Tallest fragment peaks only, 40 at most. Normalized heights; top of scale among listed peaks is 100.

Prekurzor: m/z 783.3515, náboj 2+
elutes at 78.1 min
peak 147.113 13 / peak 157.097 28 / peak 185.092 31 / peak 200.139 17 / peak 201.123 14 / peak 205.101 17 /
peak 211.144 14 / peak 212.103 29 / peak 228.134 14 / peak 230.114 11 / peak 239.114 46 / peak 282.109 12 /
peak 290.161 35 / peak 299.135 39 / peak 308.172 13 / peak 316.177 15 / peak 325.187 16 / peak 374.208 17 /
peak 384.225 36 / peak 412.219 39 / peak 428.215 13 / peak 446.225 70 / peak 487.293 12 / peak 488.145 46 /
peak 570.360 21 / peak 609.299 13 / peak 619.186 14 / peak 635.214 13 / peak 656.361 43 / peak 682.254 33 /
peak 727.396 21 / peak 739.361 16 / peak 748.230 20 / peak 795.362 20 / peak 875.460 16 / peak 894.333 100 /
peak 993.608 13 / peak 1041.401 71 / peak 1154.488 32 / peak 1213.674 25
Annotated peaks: 147.113 -> y_1 +K, 682.254 -> y_5, 894.333 -> y_7 +PD, 1041.401 -> y_8 +F, 1154.488 -> y_9 +I, 185.092 -> b_2 +SP, 299.135 -> b_3 +N, 412.219 -> b_4 +I, 282.109 -> b_3-NH3, 157.097 -> a_2, 384.225 -> a_4, 325.187 -> int. PNI, 488.145 -> int. PDC[Carbamidomethyl]D, 619.186 -> int. PDC[Carbamidomethyl]DM, 748.230 -> int. PDC[Carbamidomethyl]DME
Call: SPNIIFPDC[Carbamidomethyl]DMEK - 99%
Mass error: -1.1 ppm; Share of listed intensity explained: 50%; Backbone bonds with an ion: 7 of 12; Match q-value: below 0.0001; Order taken from the database: S1-P2, P7-D8, C9-E12

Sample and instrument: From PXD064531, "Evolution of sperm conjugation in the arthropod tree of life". Recorded for this sample: organism: Cuerna striata; material: spermatostyles (pooled from several males); extract: SDS-PAGE gel slice, in-gel tryptic digest; fraction: gel slice 2. Digestion: trypsin. The mass spectrometer was Orbitrap Fusion Lumos.